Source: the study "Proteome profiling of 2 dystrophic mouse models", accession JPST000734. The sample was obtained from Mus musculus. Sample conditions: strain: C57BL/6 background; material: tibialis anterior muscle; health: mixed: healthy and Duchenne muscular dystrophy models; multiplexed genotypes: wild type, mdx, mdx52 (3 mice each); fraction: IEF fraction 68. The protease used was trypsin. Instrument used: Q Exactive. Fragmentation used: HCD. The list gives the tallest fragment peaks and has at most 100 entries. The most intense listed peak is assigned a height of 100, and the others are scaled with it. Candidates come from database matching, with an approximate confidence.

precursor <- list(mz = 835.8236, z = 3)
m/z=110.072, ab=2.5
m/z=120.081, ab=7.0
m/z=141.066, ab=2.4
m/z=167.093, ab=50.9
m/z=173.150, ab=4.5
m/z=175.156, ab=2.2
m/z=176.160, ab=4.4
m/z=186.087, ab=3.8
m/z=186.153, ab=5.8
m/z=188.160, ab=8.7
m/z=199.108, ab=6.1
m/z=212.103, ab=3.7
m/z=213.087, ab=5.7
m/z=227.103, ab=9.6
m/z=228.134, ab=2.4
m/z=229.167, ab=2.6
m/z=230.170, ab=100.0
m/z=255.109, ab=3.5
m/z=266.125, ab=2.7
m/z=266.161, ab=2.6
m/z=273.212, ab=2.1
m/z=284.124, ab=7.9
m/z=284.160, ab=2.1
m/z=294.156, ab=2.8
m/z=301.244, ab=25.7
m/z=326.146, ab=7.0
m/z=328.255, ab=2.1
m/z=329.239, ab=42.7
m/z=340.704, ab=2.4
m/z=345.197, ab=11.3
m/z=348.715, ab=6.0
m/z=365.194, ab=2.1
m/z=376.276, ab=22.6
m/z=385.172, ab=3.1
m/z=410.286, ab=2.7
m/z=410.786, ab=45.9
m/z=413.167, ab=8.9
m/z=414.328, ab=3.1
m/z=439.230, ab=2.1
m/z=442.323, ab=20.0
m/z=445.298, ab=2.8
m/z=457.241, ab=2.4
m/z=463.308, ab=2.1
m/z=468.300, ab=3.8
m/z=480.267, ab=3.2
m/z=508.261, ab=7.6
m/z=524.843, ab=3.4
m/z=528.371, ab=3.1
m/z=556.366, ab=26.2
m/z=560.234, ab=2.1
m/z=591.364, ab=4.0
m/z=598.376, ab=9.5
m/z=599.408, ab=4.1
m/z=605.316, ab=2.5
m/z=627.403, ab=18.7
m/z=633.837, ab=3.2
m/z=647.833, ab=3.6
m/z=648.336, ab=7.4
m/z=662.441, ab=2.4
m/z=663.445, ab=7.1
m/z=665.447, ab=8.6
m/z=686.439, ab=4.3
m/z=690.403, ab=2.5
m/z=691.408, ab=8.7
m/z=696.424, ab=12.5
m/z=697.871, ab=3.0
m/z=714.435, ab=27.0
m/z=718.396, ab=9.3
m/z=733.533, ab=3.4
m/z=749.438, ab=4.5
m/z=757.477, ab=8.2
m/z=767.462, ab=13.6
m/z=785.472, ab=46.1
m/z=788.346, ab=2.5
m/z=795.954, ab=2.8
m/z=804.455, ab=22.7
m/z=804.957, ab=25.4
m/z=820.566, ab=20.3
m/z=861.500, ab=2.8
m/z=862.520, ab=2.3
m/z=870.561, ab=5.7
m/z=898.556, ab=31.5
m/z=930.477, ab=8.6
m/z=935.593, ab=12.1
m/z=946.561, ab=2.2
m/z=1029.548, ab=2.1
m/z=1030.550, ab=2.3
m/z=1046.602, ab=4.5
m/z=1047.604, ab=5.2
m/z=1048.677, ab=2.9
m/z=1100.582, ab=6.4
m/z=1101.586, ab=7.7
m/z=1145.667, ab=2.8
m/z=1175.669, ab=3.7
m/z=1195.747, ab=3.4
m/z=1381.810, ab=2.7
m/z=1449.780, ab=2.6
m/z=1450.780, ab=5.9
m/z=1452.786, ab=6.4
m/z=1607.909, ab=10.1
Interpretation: (tmt)-VLNASAIPEGQ(deam)FIDSK(tmt)K(tmt)
Posterior probability: 98%
Next best: none
Monoisotopic mass: 2504.4459 Da
Mass error: +1.2 ppm
Explained intensity: 69%
Bonds covered: 14 of 16
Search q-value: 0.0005
Measured neutral mass: 2504.449 Da
Order not shown by the fragments: P8-E9, G10-Q11
Peak labels:
ion	m/z
immonium F	120.081
internal-NA	186.087
internal-PE-28	199.108
internal-PE	227.103
internal-LN	228.134
intact tag	230.170
internal-PEG	284.124
a1	301.244
b1	329.239
y1	376.276
y3^2	410.786
internal-PEGQ(deam)	413.167
a2	414.328
b2	442.323
internal-SK(tmt)	445.298
y4^2	468.300
y5^2	524.843
a3	528.371
b3	556.366
internal-PEGQ(deam)F	560.234
y6^2	598.376
a4	599.408
b4	627.403
a5	686.439
y8^2	691.408
b5-18	696.424
b5	714.435
y2	733.533
a6	757.477
b6-18	767.462
b6	785.472
y10^2	804.455
y10^2 iso1	804.957
y3	820.566
a7	870.561
b7	898.556
y4	935.593
y5	1048.677
y6	1195.747
y8	1381.810
y10	1607.909